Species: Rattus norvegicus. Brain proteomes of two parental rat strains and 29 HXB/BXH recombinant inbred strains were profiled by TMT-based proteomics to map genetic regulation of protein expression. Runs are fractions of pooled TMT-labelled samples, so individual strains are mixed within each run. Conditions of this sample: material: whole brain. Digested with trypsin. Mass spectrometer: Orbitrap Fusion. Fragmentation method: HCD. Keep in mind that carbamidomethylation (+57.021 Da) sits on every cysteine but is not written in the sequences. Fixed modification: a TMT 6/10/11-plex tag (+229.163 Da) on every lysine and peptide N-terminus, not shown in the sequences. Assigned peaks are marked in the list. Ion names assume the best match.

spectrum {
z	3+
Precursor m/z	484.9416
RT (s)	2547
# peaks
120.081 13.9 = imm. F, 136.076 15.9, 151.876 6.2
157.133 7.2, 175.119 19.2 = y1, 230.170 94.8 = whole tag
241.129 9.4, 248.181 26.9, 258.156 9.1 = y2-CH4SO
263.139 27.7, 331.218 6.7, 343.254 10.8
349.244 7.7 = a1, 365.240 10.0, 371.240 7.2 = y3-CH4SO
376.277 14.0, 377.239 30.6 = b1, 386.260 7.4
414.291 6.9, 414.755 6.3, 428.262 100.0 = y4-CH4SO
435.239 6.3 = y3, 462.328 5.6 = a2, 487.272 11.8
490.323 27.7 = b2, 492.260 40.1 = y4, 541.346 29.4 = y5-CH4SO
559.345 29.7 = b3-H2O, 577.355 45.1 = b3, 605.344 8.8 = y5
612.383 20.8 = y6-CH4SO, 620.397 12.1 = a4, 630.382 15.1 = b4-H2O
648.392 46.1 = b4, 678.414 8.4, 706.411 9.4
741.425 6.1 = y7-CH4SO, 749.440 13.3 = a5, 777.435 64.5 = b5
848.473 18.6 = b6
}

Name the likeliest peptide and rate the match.
FLSAEAIGIM[Oxidation]R 99%

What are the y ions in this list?
y1, y3, y4 and y5.

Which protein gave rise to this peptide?
Serine/threonine-protein kinase N1 (Pkn1, Q63433), residues 841 to 851.

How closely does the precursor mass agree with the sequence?
Calculated m/z 484.9409 implies an error of +1.4 ppm.